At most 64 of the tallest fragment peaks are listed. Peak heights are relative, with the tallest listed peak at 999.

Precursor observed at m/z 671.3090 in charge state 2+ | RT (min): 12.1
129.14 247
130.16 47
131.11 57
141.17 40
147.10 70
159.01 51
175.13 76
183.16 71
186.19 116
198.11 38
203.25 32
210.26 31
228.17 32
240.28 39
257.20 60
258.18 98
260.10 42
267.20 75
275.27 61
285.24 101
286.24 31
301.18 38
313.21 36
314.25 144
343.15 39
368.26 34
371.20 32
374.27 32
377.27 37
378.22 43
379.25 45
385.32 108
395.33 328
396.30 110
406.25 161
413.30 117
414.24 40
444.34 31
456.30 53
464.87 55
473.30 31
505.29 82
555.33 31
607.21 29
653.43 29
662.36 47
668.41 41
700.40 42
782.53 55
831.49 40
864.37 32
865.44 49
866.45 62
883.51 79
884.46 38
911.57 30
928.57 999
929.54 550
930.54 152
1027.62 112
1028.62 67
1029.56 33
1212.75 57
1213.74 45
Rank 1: GTGNETNYVMQK
Confidence: fairly confident
Also possible: none close
Monoisotopic mass: 1340.6031 Da; Precursor error: +0.3 ppm; Share of listed intensity explained: 24%; Bond coverage: 8 of 11; Source protein: Formate dehydrogenase H (fdhF, P07658); Taxon: Escherichia coli; Residues the ladder does not order: G1-T2, G3-E5
Identified fragments:
129.14: y(1)-H2O+
406.25: y(3)+
258.18: y(2)-NH3+
505.29: y(4)+
883.51: y(7)+
147.10: y(1)+
866.45: y(7)-NH3+
275.27: y(2)+
257.20: y(2)-H2O+
131.11: a(2)+
782.53: y(6)+
159.01: b(2)+
865.44: y(7)-H2O+
662.36: parent-H2O++
668.41: y(5)+
141.17: b(2)-H2O+
198.11: b(3)-H2O+
884.46: y(7)+ isotope
313.21: b(4)-NH3+

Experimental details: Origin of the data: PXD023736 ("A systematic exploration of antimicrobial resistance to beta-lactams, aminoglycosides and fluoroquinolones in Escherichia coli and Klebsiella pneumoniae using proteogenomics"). Sample from Escherichia coli. Conditions of this sample: material: cell pellet; medium: Mueller-Hinton II broth; time: overnight culture. The proteins underwent trypsin digestion. Instrument: Orbitrap Fusion Lumos; fragmentation: HCD. The fragment scans are low resolution (about ±0.5 m/z).